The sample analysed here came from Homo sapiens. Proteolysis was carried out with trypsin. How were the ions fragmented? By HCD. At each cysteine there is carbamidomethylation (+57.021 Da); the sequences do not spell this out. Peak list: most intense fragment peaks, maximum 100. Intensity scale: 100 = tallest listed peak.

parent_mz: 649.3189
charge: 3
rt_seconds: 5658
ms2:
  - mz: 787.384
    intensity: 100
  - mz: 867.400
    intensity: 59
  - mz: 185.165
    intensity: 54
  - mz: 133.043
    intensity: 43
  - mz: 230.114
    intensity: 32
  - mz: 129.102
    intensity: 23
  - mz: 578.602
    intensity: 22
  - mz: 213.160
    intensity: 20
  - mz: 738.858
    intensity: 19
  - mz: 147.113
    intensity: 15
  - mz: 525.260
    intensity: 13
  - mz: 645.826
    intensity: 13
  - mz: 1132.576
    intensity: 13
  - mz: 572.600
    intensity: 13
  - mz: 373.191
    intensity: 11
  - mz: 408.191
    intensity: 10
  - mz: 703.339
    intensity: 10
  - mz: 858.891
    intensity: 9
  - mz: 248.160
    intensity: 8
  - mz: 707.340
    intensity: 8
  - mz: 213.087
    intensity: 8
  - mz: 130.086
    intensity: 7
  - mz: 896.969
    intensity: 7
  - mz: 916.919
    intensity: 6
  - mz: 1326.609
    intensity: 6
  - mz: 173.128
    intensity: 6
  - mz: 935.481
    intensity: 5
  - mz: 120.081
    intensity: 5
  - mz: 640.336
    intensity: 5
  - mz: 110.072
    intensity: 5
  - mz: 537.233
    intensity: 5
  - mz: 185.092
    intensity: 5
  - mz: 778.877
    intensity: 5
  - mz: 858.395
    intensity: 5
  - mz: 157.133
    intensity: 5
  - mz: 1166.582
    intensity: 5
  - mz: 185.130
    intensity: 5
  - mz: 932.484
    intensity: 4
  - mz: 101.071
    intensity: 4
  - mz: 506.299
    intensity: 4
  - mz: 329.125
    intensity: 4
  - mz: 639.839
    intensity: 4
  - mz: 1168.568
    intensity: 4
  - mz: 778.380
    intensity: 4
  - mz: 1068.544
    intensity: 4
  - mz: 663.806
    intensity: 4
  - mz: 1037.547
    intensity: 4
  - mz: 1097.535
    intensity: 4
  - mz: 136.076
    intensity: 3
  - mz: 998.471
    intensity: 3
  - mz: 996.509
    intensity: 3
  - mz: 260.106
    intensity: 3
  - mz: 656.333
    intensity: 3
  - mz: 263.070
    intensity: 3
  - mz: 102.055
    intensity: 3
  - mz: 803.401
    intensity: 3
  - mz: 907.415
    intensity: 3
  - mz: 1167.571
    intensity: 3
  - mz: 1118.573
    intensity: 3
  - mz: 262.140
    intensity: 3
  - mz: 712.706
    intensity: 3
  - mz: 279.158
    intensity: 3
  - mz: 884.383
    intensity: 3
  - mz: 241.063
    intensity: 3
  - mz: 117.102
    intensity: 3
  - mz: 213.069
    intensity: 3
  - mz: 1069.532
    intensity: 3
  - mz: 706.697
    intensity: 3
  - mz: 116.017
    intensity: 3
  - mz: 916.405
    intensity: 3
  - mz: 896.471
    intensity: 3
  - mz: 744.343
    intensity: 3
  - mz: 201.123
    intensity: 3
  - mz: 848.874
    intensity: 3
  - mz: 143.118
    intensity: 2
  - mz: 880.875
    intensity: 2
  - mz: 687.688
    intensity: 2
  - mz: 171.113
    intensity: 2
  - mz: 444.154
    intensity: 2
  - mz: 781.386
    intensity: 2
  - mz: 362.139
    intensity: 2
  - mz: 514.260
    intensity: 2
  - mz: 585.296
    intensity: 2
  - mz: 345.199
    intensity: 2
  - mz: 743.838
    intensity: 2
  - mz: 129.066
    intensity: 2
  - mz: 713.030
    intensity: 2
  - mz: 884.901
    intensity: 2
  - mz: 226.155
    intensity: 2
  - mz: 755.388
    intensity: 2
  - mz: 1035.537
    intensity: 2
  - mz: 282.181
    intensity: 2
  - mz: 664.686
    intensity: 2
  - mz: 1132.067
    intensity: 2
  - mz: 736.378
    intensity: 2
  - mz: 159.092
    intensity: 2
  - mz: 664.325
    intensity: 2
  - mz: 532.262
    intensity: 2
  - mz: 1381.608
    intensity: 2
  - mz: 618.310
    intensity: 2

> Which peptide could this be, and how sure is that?
LVCPADNLRAEGLECTK - 99%

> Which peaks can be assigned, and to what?
E immonium = 102.055, y1-18 = 129.102, y1-17 = 130.086, C(cam) immonium = 133.043, internal GL-28 = 143.118, y1 = 147.113, internal GL = 171.113, a2 = 185.165, b2 = 213.160, y2 = 248.160, internal VC = 260.106, internal CPA = 329.125, a3 = 345.199, b3 = 373.191, y3 = 408.191, internal CPAD = 444.154, y14^3+ = 525.260, y9^2+ = 532.262, y4 = 537.233, y15^3+ = 578.602, y11^2+ = 645.826, y12^2+ = 703.339, y6 = 707.340, y13^2+ = 738.858, y14-18^2+ = 778.380, y14-17^2+ = 778.877, y14^2+ = 787.384, y15-18^2+ = 858.395, y15-17^2+ = 858.891, y15^2+ = 867.400, y8 = 907.415